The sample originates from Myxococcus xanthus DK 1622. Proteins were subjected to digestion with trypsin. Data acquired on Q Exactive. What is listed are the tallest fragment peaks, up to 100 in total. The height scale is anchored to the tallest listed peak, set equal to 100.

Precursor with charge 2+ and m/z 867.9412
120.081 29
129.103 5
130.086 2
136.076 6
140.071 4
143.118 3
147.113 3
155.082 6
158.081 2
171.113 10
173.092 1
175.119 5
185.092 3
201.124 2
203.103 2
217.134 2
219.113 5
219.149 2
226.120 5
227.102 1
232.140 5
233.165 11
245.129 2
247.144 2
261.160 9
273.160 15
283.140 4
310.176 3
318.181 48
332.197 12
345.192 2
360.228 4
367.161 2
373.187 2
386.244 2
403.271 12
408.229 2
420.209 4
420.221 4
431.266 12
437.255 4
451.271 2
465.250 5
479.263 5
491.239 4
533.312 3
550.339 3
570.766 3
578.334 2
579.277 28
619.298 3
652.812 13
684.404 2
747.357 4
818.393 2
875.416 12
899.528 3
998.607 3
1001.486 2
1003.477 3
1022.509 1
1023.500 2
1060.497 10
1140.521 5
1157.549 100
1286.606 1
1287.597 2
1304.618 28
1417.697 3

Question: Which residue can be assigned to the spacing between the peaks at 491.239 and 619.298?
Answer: The gap amounts to 128.059; the matching residue is glutamine (Q) at residue mass 128.059.

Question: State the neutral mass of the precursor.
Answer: The neutral mass is 1733.868 Da, from (m/z − 1.00728) × 2.

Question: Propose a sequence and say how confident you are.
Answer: VAFIFPGQGAQQAGMGR (99%)

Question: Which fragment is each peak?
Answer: 120.081 [immonium F]; 143.118 [a2]; 155.082 [int. PG]; 171.113 [b2]; 175.119 [y1]; 217.134 [int. FP-CO]; 219.113 [int. AF]; 232.140 [y2]; 233.165 [int. FI-CO]; 245.129 [int. FP]; 261.160 [int. FI]; 283.140 [int. PGQ]; 318.181 [b3]; 332.197 [int. AFI]; 403.271 [a4]; 408.229 [int. FIF]; 431.266 [b4]; 479.263 [int. AFIF]; 491.239 [y5]; 550.339 [a5]; 570.766 [y12-NH3²⁺]; 578.334 [b5]; 579.277 [y12²⁺]; 619.298 [y6]; 652.812 [y13²⁺]; 747.357 [y7]; 818.393 [y8]; 875.416 [y9]; 1003.477 [y10]; 1060.497 [y11]; 1140.521 [y12-NH3]; 1157.549 [y12]; 1287.597 [y13-NH3]; 1304.618 [y13]; 1417.697 [y14]